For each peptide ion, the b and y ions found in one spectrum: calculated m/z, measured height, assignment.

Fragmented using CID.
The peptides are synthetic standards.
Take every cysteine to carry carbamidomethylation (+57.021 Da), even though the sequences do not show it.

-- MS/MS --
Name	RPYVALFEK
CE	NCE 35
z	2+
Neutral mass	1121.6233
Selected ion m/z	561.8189
[254.16, 4.6](b2) [276.16, 12.1](y2) [294.17, 1.0](b5^2) [304.18, 0.4](y5^2)
[350.71, 3.8](b6^2) [417.22, 2.0](b3) [423.22, 24.6](y3) [424.24, 9.6](b7^2)
[435.24, 0.1](y7^2) [483.77, 2.8](y8^2) [488.77, 5.9](b8^2) [516.29, 10.7](b4)
[536.31, 7.8](y4) [587.33, 20.6](b5) [607.34, 7.1](y5) [700.41, 80.5](b6)
[706.41, 3.1](y6) [847.48, 87.3](b7) [869.48, 5.6](y7) [966.53, 24.6](y8)
[976.53, 100.0](b8)

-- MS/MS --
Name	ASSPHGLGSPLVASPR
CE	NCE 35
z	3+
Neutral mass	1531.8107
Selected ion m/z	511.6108
[159.08, 0.5](b2) [175.12, 1.0](y1) [215.62, 0.2](y4^2) [240.61, 0.1](b5^2)
[246.11, 0.1](b3) [265.16, 10.5](y5^2) [269.12, 0.2](b6^2) [272.17, 3.4](y2)
[325.67, 0.4](b7^2) [343.16, 0.1](b4) [354.18, 0.3](b8^2) [359.20, 37.9](y3)
[370.23, 47.2](y7^2) [397.69, 3.4](b9^2) [413.74, 1.8](y8^2) [430.24, 100.0](y4)
[442.25, 0.9](y9^2) [446.22, 14.1](b10^2) [480.22, 4.2](b5) [498.80, 1.7](y10^2)
[502.76, 32.1](b11^2) [527.31, 1.0](y11^2) [529.31, 65.6](y5) [537.24, 0.6](b6)
[552.30, 77.5](b12^2) [587.81, 34.9](b13^2) [595.84, 3.3](y12^2) [631.33, 4.3](b14^2)
[642.39, 8.7](y6) [644.36, 3.2](y13^2) [650.33, 1.7](b7) [679.86, 0.7](b15^2)
[687.88, 9.2](y14^2) [707.35, 1.3](b8) [731.39, 1.6](y15^2) [739.45, 4.1](y7)
[794.38, 17.8](b9) [826.48, 0.3](y8) [883.50, 0.4](y9) [891.43, 0.1](b10)
[1004.52, 14.6](b11) [1053.61, 0.1](y11) [1103.58, 0.1](b12) [1261.65, 0.1](b14)

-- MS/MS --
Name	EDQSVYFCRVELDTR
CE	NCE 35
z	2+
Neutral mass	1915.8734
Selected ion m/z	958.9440
[276.17, 18.0](y2) [373.14, 0.6](b3) [391.19, 0.6](y3) [460.17, 0.8](b4)
[504.28, 6.7](y4) [559.24, 0.5](b5) [593.25, 0.1](b9^2) [598.30, 0.7](y9^2)
[633.32, 3.1](y5) [679.83, 1.4](y10^2) [707.31, 0.5](b11^2) [722.30, 1.3](b6)
[729.36, 1.1](y11^2) [732.39, 2.7](y6) [772.88, 2.3](y12^2) [836.91, 84.3](y13^2)
[869.37, 1.6](b7) [888.49, 0.6](y7) [894.42, 15.2](y14^2) [1029.40, 0.2](b8)
[1048.52, 0.3](y8) [1185.50, 2.1](b9) [1195.59, 0.5](y9) [1284.57, 2.8](b10)
[1358.65, 0.7](y10) [1413.61, 11.4](b11) [1457.72, 0.1](y11) [1526.69, 1.7](b12)
[1544.75, 0.9](y12) [1641.72, 100.0](b13) [1742.77, 3.4](b14)

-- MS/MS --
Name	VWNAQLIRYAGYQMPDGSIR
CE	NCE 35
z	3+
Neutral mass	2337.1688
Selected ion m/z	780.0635
[274.15, 1.0](y5^2) [286.15, 3.2](b2) [288.20, 2.7](y2) [322.67, 3.1](y6^2)
[375.24, 2.8](y3) [388.19, 2.5](y7^2) [400.20, 1.5](b3) [432.26, 24.4](y4)
[452.22, 3.5](y8^2) [471.24, 2.7](b4) [491.29, 10.2](b8^2) [533.75, 12.5](y9^2)
[547.28, 7.0](y5) [562.26, 4.1](y10^2) [572.82, 10.9](b9^2) [599.29, 6.1](b5)
[608.34, 17.1](b10^2) [636.85, 13.2](b11^2) [644.34, 100.0](y6) [679.31, 1.0](y12^2)
[712.38, 5.8](b6) [718.38, 42.5](b12^2) [757.36, 17.1](y13^2) [775.38, 10.0](y7)
[813.91, 4.6](y14^2) [825.46, 8.2](b7) [847.93, 90.0](b14^2) [870.45, 4.4](y15^2)
[896.45, 9.6](b15^2) [903.44, 18.5](y8) [934.48, 3.5](y16^2) [953.97, 4.1](b16^2)
[970.00, 3.2](y17^2) [981.56, 10.4](b8) [982.48, 23.1](b17^2) [1025.99, 6.8](b18^2)
[1027.02, 6.1](y18^2) [1066.50, 1.8](y9) [1082.54, 9.1](b19^2) [1123.52, 16.6](y10)
[1144.63, 0.7](b9) [1194.56, 1.2](y11) [1215.66, 8.7](b10) [1272.68, 8.5](b11)
[1357.62, 0.6](y12) [1435.75, 4.2](b12) [1563.81, 0.6](b13) [1694.85, 0.8](b14)

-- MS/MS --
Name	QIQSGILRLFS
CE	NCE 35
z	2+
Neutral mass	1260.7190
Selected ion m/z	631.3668
[242.15, 6.0](b2) [253.12, 10.9](y2) [318.20, 0.1](y5^2) [366.20, 3.8](y3)
[370.21, 4.9](b3) [403.25, 0.3](y7^2) [448.77, 6.6](b8^2) [457.24, 3.5](b4)
[505.31, 35.4](b9^2) [510.80, 6.6](y9^2) [522.30, 34.5](y4) [567.34, 1.8](y10^2)
[578.85, 100.0](b10^2) [627.35, 0.1](b6) [635.39, 3.5](y5) [740.43, 4.8](b7)
[748.47, 5.9](y6) [805.49, 19.0](y7) [892.53, 23.4](y8) [896.53, 11.4](b8)
[1009.62, 13.6](b9) [1020.58, 27.8](y9) [1133.67, 0.4](y10) [1156.68, 0.2](b10)

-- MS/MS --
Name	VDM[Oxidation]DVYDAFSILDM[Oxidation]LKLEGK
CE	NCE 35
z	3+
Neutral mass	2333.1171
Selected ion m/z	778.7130
[333.18, 2.8](y3) [344.22, 1.8](y6^2) [362.14, 22.6](b3) [417.74, 5.5](y7^2)
[446.26, 5.9](y4) [475.25, 3.3](y8^2) [477.16, 31.7](b4) [574.36, 3.7](y5)
[576.23, 28.4](b5) [588.34, 2.6](y10^2) [631.85, 13.4](y11^2) [687.44, 11.9](y6)
[705.39, 15.4](y12^2) [739.30, 13.5](b6) [740.91, 20.6](y13^2) [798.42, 58.2](y14^2)
[834.48, 7.3](y7) [854.32, 2.1](b7) [925.36, 5.1](b8) [929.49, 100.0](y16^2)
[944.94, 1.1](b16^2) [949.50, 7.9](y8) [1062.59, 8.6](y9) [1066.00, 6.6](b18^2)
[1072.43, 4.0](b9) [1094.51, 1.4](b19^2) [1159.46, 0.9](b10) [1175.67, 1.2](y10)
[1262.70, 2.6](y11) [1272.55, 0.8](b11) [1385.63, 0.8](b12) [1409.77, 1.0](y12)
[1480.81, 0.7](y13) [1500.66, 0.8](b13) [1595.83, 0.3](y14) [1647.69, 0.1](b14)
[1760.78, 0.4](b15)

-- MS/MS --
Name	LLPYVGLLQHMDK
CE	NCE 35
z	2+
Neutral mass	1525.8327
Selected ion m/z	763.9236
[227.18, 0.5](b2) [262.14, 0.8](y2) [324.23, 0.1](b3) [386.19, 0.2](y6^2)
[393.18, 0.8](y3) [471.25, 0.3](y8^2) [487.29, 1.0](b4) [520.78, 1.3](y9^2)
[530.24, 3.9](y4) [586.36, 2.8](b5) [602.31, 0.6](y10^2) [633.36, 1.0](b11^2)
[643.38, 2.0](b6) [650.84, 100.0](y11^2) [658.30, 2.8](y5) [690.87, 0.8](b12^2)
[707.38, 4.0](y12^2) [756.47, 0.8](b7) [771.38, 3.5](y6) [869.55, 1.4](b8)
[884.47, 1.6](y7) [941.49, 10.7](y8) [997.61, 1.4](b9) [1040.56, 3.7](y9)
[1134.67, 1.2](b10) [1203.62, 1.0](y10) [1265.71, 0.7](b11) [1300.67, 4.9](y11)
[1380.73, 1.2](b12) [1413.76, 0.1](y12)

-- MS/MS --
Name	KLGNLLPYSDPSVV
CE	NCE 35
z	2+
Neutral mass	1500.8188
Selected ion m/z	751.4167
[217.15, 0.4](y2) [242.19, 0.2](b2) [299.21, 0.1](b3) [304.19, 0.2](y3)
[401.24, 14.2](y4) [413.25, 0.5](b4) [450.27, 0.3](b8^2) [516.27, 2.9](y5)
[526.33, 11.2](b5) [551.30, 0.4](b10^2) [599.83, 1.1](b11^2) [603.30, 2.4](y6)
[639.42, 100.0](b6) [643.34, 2.2](b12^2) [692.88, 44.5](b13^2) [736.47, 1.5](b7)
[766.36, 1.3](y7) [863.41, 78.4](y8) [899.53, 7.9](b8) [976.50, 8.0](y9)
[986.57, 7.8](b9) [1089.58, 0.8](y10) [1101.59, 27.5](b10) [1198.65, 0.5](b11)
[1203.63, 0.4](y11) [1260.65, 0.9](y12) [1285.68, 4.1](b12) [1373.73, 0.1](y13)
[1384.75, 0.4](b13)

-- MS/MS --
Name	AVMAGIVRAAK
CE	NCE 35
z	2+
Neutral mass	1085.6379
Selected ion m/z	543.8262
[171.11, 4.8](b2) [218.15, 1.7](y2) [289.19, 2.8](y3) [302.15, 12.8](b3)
[329.22, 0.6](y6^2) [357.73, 4.5](y7^2) [373.19, 6.1](b4) [393.25, 18.7](y8^2)
[399.74, 2.5](b8^2) [430.21, 6.3](b5) [435.25, 2.3](b9^2) [445.29, 10.7](y4)
[458.77, 100.0](y9^2) [470.77, 1.0](b10^2) [508.31, 7.2](y10^2) [543.30, 0.1](b6)
[544.36, 0.7](y5) [642.36, 1.4](b7) [657.44, 13.3](y6) [714.46, 59.4](y7)
[785.50, 35.0](y8) [798.47, 4.4](b8) [869.50, 4.8](b9) [916.54, 21.8](y9)
[940.54, 14.5](b10) [1015.61, 0.1](y10)

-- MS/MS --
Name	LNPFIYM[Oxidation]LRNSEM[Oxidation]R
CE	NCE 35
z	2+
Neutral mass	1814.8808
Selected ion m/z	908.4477
[322.15, 40.8](y2) [451.20, 5.9](y3) [461.23, 1.1](y7^2) [472.26, 13.1](b4)
[538.23, 8.8](y4) [582.82, 3.0](b9^2) [585.34, 26.7](b5) [616.28, 3.4](y9^2)
[652.27, 18.8](y5) [683.35, 4.9](b11^2) [746.36, 11.0](y11^2) [747.87, 2.6](b12^2)
[748.40, 16.7](b6) [794.88, 18.8](y12^2) [808.37, 46.7](y6) [821.39, 7.6](b13^2)
[851.91, 13.7](y13^2) [895.44, 18.5](b7) [921.46, 7.4](y7) [1008.52, 23.9](b8)
[1068.49, 0.6](y8) [1164.62, 21.6](b9) [1231.56, 1.3](y9) [1278.67, 4.2](b10)
[1344.64, 2.2](y10) [1365.70, 5.8](b11) [1491.71, 0.4](y11) [1494.74, 100.0](b12)
[1588.76, 0.5](y12) [1641.78, 18.8](b13)

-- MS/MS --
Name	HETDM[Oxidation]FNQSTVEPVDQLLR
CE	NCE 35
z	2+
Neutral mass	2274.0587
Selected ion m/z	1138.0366
[368.16, 2.0](b3) [401.29, 2.0](y3) [483.18, 8.9](b4) [529.35, 27.2](y4)
[585.33, 1.2](y10^2) [630.22, 7.1](b5) [644.37, 21.7](y5) [718.29, 3.6](b12^2)
[743.44, 4.4](y6) [777.29, 10.2](b6) [816.35, 4.2](b14^2) [823.43, 1.8](y14^2)
[840.49, 100.0](y7) [873.87, 4.1](b15^2) [891.33, 11.6](b7) [896.95, 4.4](y15^2)
[937.90, 9.8](b16^2) [969.54, 56.2](y8) [994.44, 5.7](b17^2) [1004.99, 10.9](y17^2)
[1019.39, 7.3](b8) [1050.98, 5.2](b18^2) [1068.60, 16.3](y9) [1069.51, 12.8](y18^2)
[1106.42, 96.4](b9) [1169.65, 21.7](y10) [1207.47, 2.8](b10) [1256.68, 25.9](y11)
[1306.54, 21.9](b11) [1384.74, 10.4](y12) [1435.58, 33.0](b12) [1498.79, 21.5](y13)
[1631.70, 3.0](b14) [1645.85, 2.3](y14) [1746.73, 12.6](b15) [1792.89, 15.1](y15)
[1874.79, 2.3](b16) [1907.92, 1.5](y16) [1987.87, 1.5](b17)

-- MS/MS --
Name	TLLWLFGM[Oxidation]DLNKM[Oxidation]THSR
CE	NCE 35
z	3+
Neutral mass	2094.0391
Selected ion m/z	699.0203
[215.14, 5.7](b2) [262.15, 0.8](y2) [324.15, 0.3](y5^2) [328.22, 7.4](b3)
[388.20, 1.2](y6^2) [399.21, 1.4](y3) [445.22, 1.9](y7^2) [500.26, 1.3](y4)
[501.76, 2.9](y8^2) [514.30, 10.5](b4) [559.27, 1.7](y9^2) [632.79, 4.3](y10^2)
[647.29, 3.5](y5) [661.30, 37.9](y11^2) [724.88, 1.6](b12^2) [734.84, 62.2](y12^2)
[774.45, 9.1](b6) [775.39, 3.6](y6) [791.38, 75.6](y13^2) [798.40, 0.8](b13^2)
[831.48, 5.3](b7) [848.93, 2.4](b14^2) [884.42, 100.0](y14^2) [889.43, 1.4](y7)
[917.45, 3.2](b15^2) [940.96, 90.4](y15^2) [960.97, 2.1](b16^2) [978.51, 0.6](b8)
[997.50, 4.7](y16^2) [1002.51, 1.0](y8) [1093.54, 1.3](b9) [1117.54, 0.2](y9)
[1206.62, 1.2](b10) [1320.67, 1.0](b11) [1321.60, 0.7](y11) [1448.76, 0.2](b12)
[1468.67, 0.1](y12) [1581.75, 0.1](y13)